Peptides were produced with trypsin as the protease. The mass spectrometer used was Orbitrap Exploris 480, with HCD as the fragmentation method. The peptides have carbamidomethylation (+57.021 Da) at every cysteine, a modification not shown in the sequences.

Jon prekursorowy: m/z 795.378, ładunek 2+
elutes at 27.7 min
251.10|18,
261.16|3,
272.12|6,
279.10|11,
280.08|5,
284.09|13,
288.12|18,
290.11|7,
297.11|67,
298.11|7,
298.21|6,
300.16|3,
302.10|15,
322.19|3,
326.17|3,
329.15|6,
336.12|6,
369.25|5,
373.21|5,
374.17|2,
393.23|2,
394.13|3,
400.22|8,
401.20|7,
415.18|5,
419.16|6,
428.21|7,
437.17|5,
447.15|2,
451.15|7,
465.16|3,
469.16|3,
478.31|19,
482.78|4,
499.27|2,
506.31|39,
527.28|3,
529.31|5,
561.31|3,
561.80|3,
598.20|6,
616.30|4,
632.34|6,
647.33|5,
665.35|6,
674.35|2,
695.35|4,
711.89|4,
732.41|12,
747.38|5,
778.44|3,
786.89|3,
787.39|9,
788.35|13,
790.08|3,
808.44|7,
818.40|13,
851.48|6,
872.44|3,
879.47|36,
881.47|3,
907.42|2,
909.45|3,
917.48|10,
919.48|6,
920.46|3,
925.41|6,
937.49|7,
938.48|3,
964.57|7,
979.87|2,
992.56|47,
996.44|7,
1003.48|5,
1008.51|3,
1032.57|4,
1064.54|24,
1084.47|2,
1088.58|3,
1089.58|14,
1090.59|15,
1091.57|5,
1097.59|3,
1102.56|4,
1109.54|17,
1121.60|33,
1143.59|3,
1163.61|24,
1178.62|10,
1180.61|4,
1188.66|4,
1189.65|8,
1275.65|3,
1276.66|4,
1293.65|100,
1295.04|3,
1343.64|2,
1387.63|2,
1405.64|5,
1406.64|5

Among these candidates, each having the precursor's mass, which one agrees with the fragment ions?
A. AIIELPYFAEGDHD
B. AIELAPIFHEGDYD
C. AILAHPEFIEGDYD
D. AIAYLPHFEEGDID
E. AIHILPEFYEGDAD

Option: C; peptide: AILAHPEFIEGDYD. Totals of matched b and y ions: 2 for A, 10 for B, 15 for C, 2 for D and 2 for E.

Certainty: 99%
Marked peaks: 1293.65 b12 | 297.11 y2 | 992.56 b9 | 506.31 b5 | 879.47 b8 | 1121.60 b10 | 478.31 a5 | 302.10 internal EGD | 284.09 internal EGD-H2O | 732.41 b7 | 279.10 y2-H2O | 1178.62 b11 | 964.57 a9 | 451.15 y4-H2O | 851.48 a8 | 598.20 y5 | 298.21 b3 | 336.12 internal GDY | 1406.64 y12 13C | 1405.64 y12 | 369.25 b4 | 647.33 b12 2+ | 415.18 internal IEGD | 616.30 internal PEFIE | 1276.66 b12-H2O 13C | 465.16 internal EGDY | 300.16 internal IEG | 1275.65 b12-H2O | 322.19 internal LAH | 561.80 b10 2+ 13C | 394.13 y3-H2O | 561.31 b10 2+ | 469.16 y4 | 1387.63 y12-H2O | 374.17 internal PEF